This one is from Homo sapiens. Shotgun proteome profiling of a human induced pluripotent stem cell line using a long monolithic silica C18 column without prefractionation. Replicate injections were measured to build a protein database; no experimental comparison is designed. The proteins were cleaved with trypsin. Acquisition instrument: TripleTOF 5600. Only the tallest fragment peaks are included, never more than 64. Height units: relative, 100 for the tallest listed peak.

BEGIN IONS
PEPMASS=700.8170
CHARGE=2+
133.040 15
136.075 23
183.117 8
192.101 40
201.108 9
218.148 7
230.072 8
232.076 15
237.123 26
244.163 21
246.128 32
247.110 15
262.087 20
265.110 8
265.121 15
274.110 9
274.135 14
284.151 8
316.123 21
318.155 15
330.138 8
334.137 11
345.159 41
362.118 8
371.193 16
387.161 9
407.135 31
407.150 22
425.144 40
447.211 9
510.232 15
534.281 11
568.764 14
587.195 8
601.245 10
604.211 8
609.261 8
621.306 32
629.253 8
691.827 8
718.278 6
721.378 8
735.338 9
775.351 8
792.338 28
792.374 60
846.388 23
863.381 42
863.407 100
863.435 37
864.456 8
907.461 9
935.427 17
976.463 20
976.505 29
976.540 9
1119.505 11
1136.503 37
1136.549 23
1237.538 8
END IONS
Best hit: YTC[Carbamidomethyl]IAGNSC[Carbamidomethyl]NIK
Confidence in the match: 99%
Modifications: carbamidomethylation on C3 and carbamidomethylation on C9
Elemental formula: C57H93N17O20S2
Mass error: -2.1 ppm
Share of listed intensity explained: 49%
Bonds covered: 7 of 11
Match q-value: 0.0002
From protein: Inactive tyrosine-protein kinase 7 (PTK7, Q13308)
Protein positions: 662-673
Species: Homo sapiens
Residues the ladder does not order: Y1-T2, C9-K12
Ions assigned:
534.281	y4
621.306	y5
735.338	y6
792.374	y7
863.407	y8
976.505	y9
1136.503	y10
568.764	y10++
265.121	b2
425.144	b3
609.261	b5
775.351	y7-NH3
846.388	y8-NH3
1119.505	y10-NH3
247.110	b2-H2O
407.135	b3-H2O
237.123	a2
262.087	int TC[Carbamidomethyl]
345.159	int C[Carbamidomethyl]IA
136.075	imm(Y)